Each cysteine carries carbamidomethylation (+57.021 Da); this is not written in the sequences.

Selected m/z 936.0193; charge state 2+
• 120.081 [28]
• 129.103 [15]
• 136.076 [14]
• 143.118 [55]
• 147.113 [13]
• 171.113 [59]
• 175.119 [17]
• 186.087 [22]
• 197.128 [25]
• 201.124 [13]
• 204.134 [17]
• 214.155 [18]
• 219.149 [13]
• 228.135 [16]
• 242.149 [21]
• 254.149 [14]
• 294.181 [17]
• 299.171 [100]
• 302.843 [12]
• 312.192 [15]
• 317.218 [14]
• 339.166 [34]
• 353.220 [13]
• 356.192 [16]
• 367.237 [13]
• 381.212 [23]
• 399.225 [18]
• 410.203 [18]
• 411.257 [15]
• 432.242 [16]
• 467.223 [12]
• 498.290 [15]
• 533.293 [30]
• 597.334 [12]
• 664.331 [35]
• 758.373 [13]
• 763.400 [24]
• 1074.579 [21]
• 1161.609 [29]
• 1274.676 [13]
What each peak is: 299.17 [b3+]; 171.11 [b2+]; 143.12 [a2+]; 664.33 [y6+]; 533.29 [y5+]; 1161.61 [y11+]; 763.40 [y7+]; 186.09 [internal NA]; 242.15 [internal LQ]; 1074.58 [y10+]; 399.23 [internal ISPT]; 214.16 [internal LQ-CO]; 204.13 [y2+]; 294.18 [internal PTI-H2O]; 228.14 [internal IN]; 432.24 [y4+]; 356.19 [internal QIN]; 312.19 [internal PTI]; 411.26 [internal PTIV]; 129.10 [y1-H2O+]; 317.22 [y3+]; 147.11 [y1+]; 201.12 [internal IS]; 597.33 [b6+]
Proposed sequence: GLQINAISPTIVMTDLGK, probability 99%
Mods: none | Chemical formula: C82H143N21O26S | From protein: Short chain dehydrogenase (PMI3007, B4F017) | Species: Proteus mirabilis

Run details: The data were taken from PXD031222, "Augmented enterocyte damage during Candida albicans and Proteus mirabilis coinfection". The study's record names Candida albicans and Proteus mirabilis HI4320. Conditions of this sample: strain: HI4320; medium: KBM cell culture medium; treatment: none (unconditioned medium); time: 5 h. The digesting enzyme was trypsin. Mass spectrometer used: Q Exactive HF.